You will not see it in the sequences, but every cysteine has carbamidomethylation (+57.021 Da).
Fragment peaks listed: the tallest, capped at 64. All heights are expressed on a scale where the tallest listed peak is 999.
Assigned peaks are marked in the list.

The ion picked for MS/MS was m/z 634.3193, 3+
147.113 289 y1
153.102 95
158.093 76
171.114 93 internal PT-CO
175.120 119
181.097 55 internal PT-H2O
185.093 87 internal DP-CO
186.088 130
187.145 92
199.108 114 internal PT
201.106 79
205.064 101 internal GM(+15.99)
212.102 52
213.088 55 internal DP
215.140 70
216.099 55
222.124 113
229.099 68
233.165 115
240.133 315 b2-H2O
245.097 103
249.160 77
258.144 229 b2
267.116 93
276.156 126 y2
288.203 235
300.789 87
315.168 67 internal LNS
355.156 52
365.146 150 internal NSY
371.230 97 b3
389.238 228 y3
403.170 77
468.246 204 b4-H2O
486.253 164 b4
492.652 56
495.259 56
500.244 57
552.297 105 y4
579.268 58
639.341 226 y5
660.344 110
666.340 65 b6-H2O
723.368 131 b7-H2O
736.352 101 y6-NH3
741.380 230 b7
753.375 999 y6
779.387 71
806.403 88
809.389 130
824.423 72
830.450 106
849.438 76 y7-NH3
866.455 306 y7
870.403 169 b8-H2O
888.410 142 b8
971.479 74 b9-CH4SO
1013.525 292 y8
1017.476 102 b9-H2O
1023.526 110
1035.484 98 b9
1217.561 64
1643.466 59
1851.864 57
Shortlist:
#1 EKLDPTGM(+15.99)FLNSYLEK (very high, 99%)
Precursor mass error: +3.8 ppm
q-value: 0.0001
Protein: L-gulonolactone oxidase (Gulo, P10867)
Location: 422-437
Taxon: Rattus norvegicus
Neutral mass: 1899.936 Da
Order not fixed by the main ion series: E1-K2, P5-G7

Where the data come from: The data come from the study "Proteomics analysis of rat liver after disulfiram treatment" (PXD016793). Material from Rattus norvegicus was analysed. Peptides were generated by digestion with trypsin. Peptides were fragmented with HCD and the spectra were recorded on Q Exactive.